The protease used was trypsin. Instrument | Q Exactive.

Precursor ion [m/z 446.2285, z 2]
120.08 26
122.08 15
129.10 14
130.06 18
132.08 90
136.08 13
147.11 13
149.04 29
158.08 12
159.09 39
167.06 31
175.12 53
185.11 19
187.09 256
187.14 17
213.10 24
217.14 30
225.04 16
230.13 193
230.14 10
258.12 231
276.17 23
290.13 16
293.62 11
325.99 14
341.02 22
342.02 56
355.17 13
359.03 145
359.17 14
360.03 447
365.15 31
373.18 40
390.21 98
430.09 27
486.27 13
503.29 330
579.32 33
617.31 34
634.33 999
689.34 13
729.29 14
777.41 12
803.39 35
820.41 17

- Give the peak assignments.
  y1 +R (175.12); y2 +T (276.17); y3 +N (390.21); y4 +I (503.29); y5 +M (634.33); y6 +W (820.41); b2 +AW (258.12); y3-17 (373.18); y4-17 (486.27); y5-17 (617.31); y6-17 (803.39); a2 (230.13); internal MIN (359.17); immonium W (159.09)

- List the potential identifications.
  AWMINTR
Confidence: 0.99

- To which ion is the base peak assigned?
  The ion y5 accounts for m/z 634.33: the last 5 residues (MINTR), charge 1+.